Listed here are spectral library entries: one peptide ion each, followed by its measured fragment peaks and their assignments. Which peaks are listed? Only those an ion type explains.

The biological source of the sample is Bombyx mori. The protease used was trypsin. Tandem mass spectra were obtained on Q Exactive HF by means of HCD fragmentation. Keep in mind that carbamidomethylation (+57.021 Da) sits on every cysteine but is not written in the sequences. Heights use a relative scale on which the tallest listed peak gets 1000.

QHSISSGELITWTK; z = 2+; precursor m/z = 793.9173
m/z=129.103 relInt=272 label=y1-18
m/z=130.087 relInt=106 label=y1-17
m/z=147.113 relInt=184 label=y1
m/z=159.092 relInt=187 label=immonium W
m/z=201.124 relInt=47 label=internal-SI
m/z=230.151 relInt=43 label=y2-18
m/z=248.115 relInt=150 label=b2-18
m/z=248.161 relInt=175 label=y2
m/z=249.099 relInt=358 label=b2-17
m/z=266.126 relInt=167 label=b2
m/z=335.147 relInt=58 label=b3-18
m/z=336.131 relInt=183 label=b3-17
m/z=353.158 relInt=51 label=b3
m/z=434.241 relInt=124 label=y3
m/z=449.214 relInt=47 label=b4-17
m/z=535.289 relInt=198 label=y4
m/z=648.373 relInt=51 label=y5
m/z=729.883 relInt=50 label=y13(2+)
m/z=784.909 relInt=677 label=precursor-18(2+)
m/z=785.405 relInt=1000 label=precursor-17(2+)
m/z=808.358 relInt=49 label=b8-18
m/z=809.345 relInt=72 label=b8-17
m/z=921.445 relInt=65 label=b9-18
m/z=922.433 relInt=78 label=b9-17
m/z=939.456 relInt=45 label=b9
m/z=947.526 relInt=67 label=y8
m/z=1034.554 relInt=138 label=y9
m/z=1121.587 relInt=266 label=y10
m/z=1234.672 relInt=103 label=y11
m/z=1321.704 relInt=302 label=y12
Assignment confidence: 0.99

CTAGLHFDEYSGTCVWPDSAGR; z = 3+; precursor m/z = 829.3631
m/z=120.081 relInt=65 label=immonium F
m/z=133.043 relInt=150 label=a1
m/z=136.076 relInt=240 label=immonium Y
m/z=159.092 relInt=232 label=immonium W
m/z=175.119 relInt=66 label=y1
m/z=232.112 relInt=46 label=internal-CV-28
m/z=234.091 relInt=30 label=a2
m/z=260.107 relInt=35 label=internal-CV
m/z=262.086 relInt=49 label=b2
m/z=301.649 relInt=99 label=y6(2+)
m/z=386.175 relInt=49 label=y7-17(2+)
m/z=390.210 relInt=234 label=y4
m/z=394.689 relInt=87 label=y7(2+)
m/z=505.239 relInt=76 label=y5
m/z=585.263 relInt=29 label=y6-17
m/z=602.290 relInt=1000 label=y6
m/z=640.288 relInt=48 label=b6
m/z=641.258 relInt=33 label=b11(2+)
m/z=711.295 relInt=56 label=b13-18(2+)
m/z=720.303 relInt=49 label=b13(2+)
m/z=770.352 relInt=30 label=y7-18
m/z=787.360 relInt=31 label=b7
m/z=788.370 relInt=648 label=y7
m/z=791.306 relInt=46 label=b14-18(2+)
m/z=800.311 relInt=43 label=b14(2+)
m/z=823.349 relInt=67 label=precursor-18(3+)
m/z=840.844 relInt=42 label=b15-18(2+)
m/z=849.849 relInt=57 label=b15(2+)
m/z=850.350 relInt=65 label=y15(2+)
m/z=887.432 relInt=193 label=y8
m/z=902.384 relInt=49 label=b8
m/z=933.881 relInt=28 label=b16-18(2+)
m/z=934.385 relInt=37 label=b16-18(2+) isotope
m/z=942.889 relInt=88 label=b16(2+)
m/z=1031.426 relInt=115 label=b9
m/z=1047.469 relInt=139 label=y9
m/z=1194.491 relInt=123 label=b10
m/z=1205.537 relInt=37 label=y11
m/z=1263.511 relInt=33 label=b11-18
m/z=1281.522 relInt=60 label=b11
m/z=1292.569 relInt=30 label=y12
m/z=1338.544 relInt=49 label=b12
m/z=1421.580 relInt=56 label=b13-18
m/z=1439.591 relInt=55 label=b13
m/z=1599.617 relInt=31 label=b14
m/z=1698.694 relInt=70 label=b15
Assignment confidence: 0.98